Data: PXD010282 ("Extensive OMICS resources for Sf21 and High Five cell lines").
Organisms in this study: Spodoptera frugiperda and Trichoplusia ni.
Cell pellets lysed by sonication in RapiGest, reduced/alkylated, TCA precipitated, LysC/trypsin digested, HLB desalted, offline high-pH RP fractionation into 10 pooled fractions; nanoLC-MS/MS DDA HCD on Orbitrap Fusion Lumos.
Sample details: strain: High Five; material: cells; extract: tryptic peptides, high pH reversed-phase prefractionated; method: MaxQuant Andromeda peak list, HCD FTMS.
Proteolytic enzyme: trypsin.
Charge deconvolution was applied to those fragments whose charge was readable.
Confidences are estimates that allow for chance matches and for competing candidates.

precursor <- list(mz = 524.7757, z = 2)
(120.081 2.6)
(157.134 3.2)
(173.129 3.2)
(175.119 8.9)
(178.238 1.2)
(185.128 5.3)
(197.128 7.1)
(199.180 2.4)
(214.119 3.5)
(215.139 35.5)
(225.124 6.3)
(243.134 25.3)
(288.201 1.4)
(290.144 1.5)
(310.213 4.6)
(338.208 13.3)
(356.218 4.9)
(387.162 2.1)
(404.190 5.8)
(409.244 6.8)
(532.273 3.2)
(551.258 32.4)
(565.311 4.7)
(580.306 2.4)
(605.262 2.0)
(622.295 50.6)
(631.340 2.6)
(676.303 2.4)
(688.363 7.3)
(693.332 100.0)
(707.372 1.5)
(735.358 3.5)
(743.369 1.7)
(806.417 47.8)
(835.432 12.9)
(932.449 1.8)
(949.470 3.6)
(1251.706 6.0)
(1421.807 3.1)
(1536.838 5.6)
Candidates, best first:
- ELIAAFNDR (0.99)
Chemical formula: C46H73N13O15
Precursor error: +1.8 ppm
Explained intensity: 81%
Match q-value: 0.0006
Protein match: LOW QUALITY PROTEIN: nuclear pore complex protein Nup205 (LOC113493667, A0A7E5VGK5)
Residues: 1845-1853
Neutral mass: 1047.537 Da
Order not fixed by the main ion series: E1-L2
Peak assignments: 120.081 = imm(F) | 157.134 = internal IA-CO | 175.119 = y1 | 185.128 = internal IA | 215.139 = a2 | 225.124 = b2-H2O | 243.134 = b2 | 290.144 = y2 | 338.208 = b3-H2O | 356.218 = b3 | 387.162 = y3-NH3 | 404.190 = y3 | 409.244 = b4-H2O | 551.258 = y4 | 622.295 = y5 | 676.303 = y6-NH3 | 693.332 = y6 | 806.417 = y7